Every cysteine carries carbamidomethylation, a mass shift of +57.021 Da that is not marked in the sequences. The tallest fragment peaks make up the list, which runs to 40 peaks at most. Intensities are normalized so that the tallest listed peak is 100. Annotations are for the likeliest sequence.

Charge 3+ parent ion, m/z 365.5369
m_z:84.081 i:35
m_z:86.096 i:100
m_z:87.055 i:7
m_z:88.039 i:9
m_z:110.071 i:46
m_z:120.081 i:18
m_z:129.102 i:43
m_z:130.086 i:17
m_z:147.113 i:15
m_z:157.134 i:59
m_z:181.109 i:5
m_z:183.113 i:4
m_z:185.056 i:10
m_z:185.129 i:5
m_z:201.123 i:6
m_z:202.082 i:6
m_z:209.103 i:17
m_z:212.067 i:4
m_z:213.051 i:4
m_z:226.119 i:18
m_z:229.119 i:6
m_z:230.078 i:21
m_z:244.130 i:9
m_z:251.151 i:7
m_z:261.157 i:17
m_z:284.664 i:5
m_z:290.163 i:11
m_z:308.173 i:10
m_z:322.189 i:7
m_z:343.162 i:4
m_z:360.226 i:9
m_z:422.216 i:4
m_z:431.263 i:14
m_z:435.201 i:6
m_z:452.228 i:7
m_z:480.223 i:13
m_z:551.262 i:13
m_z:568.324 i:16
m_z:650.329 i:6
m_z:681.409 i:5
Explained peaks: y1 at 147.113; y2 at 261.157; y3 at 360.226; y4 at 431.263; y5 at 568.324; y5^2 at 284.664; y6 at 681.409; b2 at 185.129; y1-18 at 129.102; y1-17 at 130.086; y2-17 at 244.130; a2 at 157.134; int HA-28 at 181.109; int LD-28 at 201.123; int DN-28 at 202.082; int HA at 209.103; int LD at 229.119; int DN at 230.078; int LH at 251.151; int HAV at 308.173; int LHA at 322.189; int LDN at 343.162; int HAVN at 422.216; int DNLH at 480.223; imm. K-17 at 84.081; imm. L/I at 86.096; imm. N at 87.055; imm. D at 88.039; imm. H at 110.071
Call: ALDNLHAVNK - high, 99%
Chemical formula: C47H79N15O15 | Monoisotopic mass: 1093.5880 Da | Error: +0.8 ppm | Matched intensity: 83% | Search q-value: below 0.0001 | Precursor neutral mass: 1093.589 Da

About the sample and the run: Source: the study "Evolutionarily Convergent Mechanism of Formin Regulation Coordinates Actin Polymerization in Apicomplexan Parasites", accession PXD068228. Material from Toxoplasma gondii ME49 was analysed. For digestion, trypsin was used. Tandem mass spectra were obtained on Orbitrap Eclipse.